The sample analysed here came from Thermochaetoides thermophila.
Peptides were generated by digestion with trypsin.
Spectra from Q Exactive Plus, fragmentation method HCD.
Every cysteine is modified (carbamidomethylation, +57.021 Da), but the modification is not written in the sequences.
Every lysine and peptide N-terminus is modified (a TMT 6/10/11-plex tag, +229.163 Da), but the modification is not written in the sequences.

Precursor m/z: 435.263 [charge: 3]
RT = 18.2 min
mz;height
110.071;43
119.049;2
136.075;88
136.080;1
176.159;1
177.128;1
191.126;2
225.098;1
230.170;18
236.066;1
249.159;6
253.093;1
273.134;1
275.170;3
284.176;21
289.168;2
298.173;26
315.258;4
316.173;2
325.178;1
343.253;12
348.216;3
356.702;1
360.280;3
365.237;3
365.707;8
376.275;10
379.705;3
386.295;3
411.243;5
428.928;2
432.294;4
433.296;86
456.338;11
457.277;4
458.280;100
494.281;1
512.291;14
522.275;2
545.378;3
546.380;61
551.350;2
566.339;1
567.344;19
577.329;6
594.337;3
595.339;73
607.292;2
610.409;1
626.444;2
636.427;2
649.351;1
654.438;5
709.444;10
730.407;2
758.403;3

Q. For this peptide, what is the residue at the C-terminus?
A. K (lysine).

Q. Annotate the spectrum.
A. immonium H 110.071, immonium Y 136.075, DH-28 internal 225.098, cleaved tag 230.170, DH internal 253.093, b3-18^2+ 289.168, b3^2+ 298.173, a1 315.258, b1 343.253, y1 376.275, b4^2+ 379.705, y2 433.296, b2 458.280, y3 546.380, a3 567.344, b3-18 577.329, b3 595.339, y4 709.444, a4 730.407, b4 758.403

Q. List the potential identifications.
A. IDHYLGK
Chance of being right: 99%
Alternative assignments: nothing close

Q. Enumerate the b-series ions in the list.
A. b1, b2, b3 and b4.

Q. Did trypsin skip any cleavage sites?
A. Missed sites: 0.

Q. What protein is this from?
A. Glucose-6-phosphate 1-dehydrogenase (CTHT_0057650, G0SCL4, Chaetomium thermophilum), residues 186 to 192.

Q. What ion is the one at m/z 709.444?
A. That peak, m/z 709.444, is y4: the last 4 residues (YLGK), charge 1+.